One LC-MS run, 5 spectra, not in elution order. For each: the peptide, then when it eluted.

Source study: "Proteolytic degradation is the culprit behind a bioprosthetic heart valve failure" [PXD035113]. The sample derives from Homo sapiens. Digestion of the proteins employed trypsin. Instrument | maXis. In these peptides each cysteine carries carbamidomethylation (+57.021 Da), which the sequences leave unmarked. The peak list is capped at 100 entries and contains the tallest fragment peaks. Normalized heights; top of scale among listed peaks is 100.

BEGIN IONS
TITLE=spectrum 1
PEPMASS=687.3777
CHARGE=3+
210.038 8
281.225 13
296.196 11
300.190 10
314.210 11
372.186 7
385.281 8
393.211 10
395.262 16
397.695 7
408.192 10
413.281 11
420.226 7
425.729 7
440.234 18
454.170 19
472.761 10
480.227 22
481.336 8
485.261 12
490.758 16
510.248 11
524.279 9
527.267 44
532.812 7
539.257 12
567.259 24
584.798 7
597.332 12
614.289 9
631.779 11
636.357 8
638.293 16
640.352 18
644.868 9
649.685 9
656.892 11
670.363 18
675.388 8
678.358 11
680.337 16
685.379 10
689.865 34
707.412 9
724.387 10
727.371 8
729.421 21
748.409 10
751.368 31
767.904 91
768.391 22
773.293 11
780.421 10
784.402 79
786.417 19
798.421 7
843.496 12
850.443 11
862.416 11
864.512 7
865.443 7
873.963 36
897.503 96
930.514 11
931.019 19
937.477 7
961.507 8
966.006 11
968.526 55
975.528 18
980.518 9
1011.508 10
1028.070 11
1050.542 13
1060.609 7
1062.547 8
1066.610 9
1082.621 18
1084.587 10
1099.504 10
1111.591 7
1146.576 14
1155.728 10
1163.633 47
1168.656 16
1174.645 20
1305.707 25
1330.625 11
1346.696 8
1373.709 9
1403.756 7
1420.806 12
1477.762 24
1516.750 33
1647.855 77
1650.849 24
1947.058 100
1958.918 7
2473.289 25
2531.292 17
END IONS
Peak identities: 440.234 is y4, 527.267 is y5, 640.352 is y6, 727.371 is y7, 784.402 is y8, 897.503 is y9, 968.526 is y10, 1168.656 is y12, 1305.707 is y13, 1477.762 is y15, 767.904 is y16++, 1647.855 is y17, 873.963 is y18++, 930.514 is y19++, 1947.058 is y20, 649.685 is y20+++, 314.210 is b3, 413.281 is b4, 1163.633 is b12, 1420.806 is b15, 510.248 is y5-NH3, 1516.750 is y16-H2O, 865.443 is y18-NH3++, 296.196 is b3-H2O, 395.262 is b4-H2O, 961.507 is b10-H2O, 385.281 is a4, 931.019 is y19++ iso1
Candidates: {"ISLVLGGDHSLAIGSISGHAR": "99%"}
RT (min): 28.7

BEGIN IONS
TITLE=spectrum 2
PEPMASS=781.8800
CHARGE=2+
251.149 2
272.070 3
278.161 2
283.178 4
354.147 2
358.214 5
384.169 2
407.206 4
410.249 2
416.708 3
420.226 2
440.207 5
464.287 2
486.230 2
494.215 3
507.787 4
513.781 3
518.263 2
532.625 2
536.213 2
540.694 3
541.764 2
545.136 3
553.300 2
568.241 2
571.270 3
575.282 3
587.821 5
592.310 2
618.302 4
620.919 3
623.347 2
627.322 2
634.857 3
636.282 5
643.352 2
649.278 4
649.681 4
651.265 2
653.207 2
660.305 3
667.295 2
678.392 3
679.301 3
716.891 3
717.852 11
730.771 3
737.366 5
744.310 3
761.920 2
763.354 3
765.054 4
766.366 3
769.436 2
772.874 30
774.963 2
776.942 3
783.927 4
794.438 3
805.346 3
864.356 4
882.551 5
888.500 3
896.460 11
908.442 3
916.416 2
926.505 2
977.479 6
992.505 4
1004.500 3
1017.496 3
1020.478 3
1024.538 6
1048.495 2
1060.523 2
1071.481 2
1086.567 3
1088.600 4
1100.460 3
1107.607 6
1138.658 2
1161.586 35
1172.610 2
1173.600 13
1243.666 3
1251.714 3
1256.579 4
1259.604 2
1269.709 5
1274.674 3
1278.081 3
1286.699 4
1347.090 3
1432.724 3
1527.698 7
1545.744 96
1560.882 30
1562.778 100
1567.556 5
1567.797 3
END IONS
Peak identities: 623.347 is y5, 896.460 is y7, 1024.538 is y8, 1161.586 is y9, 1274.674 is y10, 717.852 is y11++, 667.295 is b5, 358.214 is y3-NH3, 766.366 is y6-NH3, 272.070 is b2-NH3, 384.169 is b3-H2O, 649.278 is b5-H2O, 763.354 is b6-NH3, 772.874 is precursor-H2O++
Candidates: {"QCIHQLCFTSLR": "99%"}
RT (min): 22.5

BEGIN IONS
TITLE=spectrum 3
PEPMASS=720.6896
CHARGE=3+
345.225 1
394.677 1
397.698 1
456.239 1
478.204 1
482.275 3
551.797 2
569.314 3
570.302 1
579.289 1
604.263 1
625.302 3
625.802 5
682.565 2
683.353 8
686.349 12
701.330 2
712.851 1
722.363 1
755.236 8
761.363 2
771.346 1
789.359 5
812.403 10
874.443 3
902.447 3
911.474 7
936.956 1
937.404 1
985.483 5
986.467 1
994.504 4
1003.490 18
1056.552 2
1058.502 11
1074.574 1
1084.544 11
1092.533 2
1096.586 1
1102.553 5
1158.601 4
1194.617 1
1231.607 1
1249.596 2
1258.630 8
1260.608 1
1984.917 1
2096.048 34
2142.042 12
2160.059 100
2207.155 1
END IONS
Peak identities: 345.225 is y3, 482.275 is y4, 569.314 is y5, 683.353 is y6, 812.403 is y7, 911.474 is y8, 456.239 is y8++, 1058.502 is y9, 579.289 is y10++, 1258.630 is y11, 686.349 is y12++, 936.956 is y17++, 789.359 is b7, 902.447 is b8, 1003.490 is b9, 1102.553 is b10, 1249.596 is b11, 625.302 is b11++, 397.698 is y7-H2O++, 994.504 is y9-CH4SO, 1194.617 is y11-CH4SO, 771.346 is b7-H2O, 985.483 is b9-H2O, 986.467 is b9-NH3, 1084.544 is b10-H2O, 761.363 is a7, 874.443 is a8, 2160.059 is precursor
Candidates: {"MRPSTDTITVM[Oxidation]VENSHGLR": "99%"}
RT (min): 19.1

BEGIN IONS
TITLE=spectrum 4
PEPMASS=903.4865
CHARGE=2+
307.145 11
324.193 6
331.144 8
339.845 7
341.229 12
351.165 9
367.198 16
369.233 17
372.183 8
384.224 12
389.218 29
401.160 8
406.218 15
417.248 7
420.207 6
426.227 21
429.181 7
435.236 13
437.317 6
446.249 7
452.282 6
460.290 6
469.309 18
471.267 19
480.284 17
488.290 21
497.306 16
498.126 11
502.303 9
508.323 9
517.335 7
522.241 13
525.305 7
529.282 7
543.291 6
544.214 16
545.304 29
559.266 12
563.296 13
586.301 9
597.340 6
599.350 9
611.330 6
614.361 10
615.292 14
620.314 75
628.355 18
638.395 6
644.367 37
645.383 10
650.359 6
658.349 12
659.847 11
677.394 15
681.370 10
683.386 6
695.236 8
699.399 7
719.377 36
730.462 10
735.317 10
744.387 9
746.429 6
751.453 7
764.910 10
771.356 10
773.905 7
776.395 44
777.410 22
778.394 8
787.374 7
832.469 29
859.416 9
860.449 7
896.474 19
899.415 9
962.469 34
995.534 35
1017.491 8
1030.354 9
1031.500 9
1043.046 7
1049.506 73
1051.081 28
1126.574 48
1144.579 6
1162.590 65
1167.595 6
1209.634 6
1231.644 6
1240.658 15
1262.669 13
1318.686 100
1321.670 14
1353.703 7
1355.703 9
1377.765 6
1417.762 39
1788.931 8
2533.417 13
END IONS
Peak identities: 307.145 is y2, 406.218 is y3, 620.314 is y5, 719.377 is y6, 776.395 is y7, 962.469 is y8, 1049.506 is y9, 1162.590 is y10, 1318.686 is y12, 659.847 is y12++, 1417.762 is y13, 389.218 is b3, 488.290 is b4, 545.304 is b5, 644.367 is b6, 1031.500 is y9-H2O, 1144.579 is y10-H2O, 764.910 is y14-NH3++, 471.267 is b4-NH3, 460.290 is a4, 384.224 is internal QVGV
Candidates: {"FIQVGVISWGVVDVCK": "99%"}
RT (min): 39.7

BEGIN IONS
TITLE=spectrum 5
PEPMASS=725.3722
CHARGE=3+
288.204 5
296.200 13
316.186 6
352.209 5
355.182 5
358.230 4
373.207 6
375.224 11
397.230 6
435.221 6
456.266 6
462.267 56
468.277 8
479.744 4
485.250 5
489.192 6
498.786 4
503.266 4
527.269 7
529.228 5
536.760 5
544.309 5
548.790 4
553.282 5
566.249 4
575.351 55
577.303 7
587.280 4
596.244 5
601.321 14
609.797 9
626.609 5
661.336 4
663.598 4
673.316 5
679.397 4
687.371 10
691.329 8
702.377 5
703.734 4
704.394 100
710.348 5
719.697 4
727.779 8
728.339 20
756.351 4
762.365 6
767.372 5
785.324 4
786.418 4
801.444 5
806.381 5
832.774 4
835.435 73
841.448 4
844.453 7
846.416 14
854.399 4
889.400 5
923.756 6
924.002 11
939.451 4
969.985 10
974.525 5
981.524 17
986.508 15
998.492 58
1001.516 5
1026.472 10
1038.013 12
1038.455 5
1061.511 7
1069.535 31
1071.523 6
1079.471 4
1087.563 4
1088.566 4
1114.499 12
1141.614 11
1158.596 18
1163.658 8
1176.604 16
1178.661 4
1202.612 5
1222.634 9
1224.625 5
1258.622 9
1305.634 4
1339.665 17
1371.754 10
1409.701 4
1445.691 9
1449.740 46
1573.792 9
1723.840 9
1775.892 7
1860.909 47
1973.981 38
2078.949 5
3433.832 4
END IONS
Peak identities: 288.204 is y2, 462.267 is y4, 575.351 is y5, 704.394 is y6, 835.435 is y7, 998.492 is y8, 1069.535 is y9, 1445.691 is y13, 1573.792 is y14, 1860.909 is y17, 1973.981 is y18, 1038.013 is y19++, 601.321 is b6, 553.282 is b11++, 1176.604 is b12, 1339.665 is b13, 687.371 is y6-NH3, 296.200 is b3-H2O, 468.277 is b5-H2O, 986.508 is b10-H2O, 1087.563 is b11-H2O, 1158.596 is b12-H2O, 661.336 is b13-H2O++, 719.697 is precursor-NH3+++, 316.186 is internal TIT, 1088.566 is b11-H2O iso1
Candidates: {"VTITADKSTSTAYMELSSLR": "99%"}
RT (min): 28.7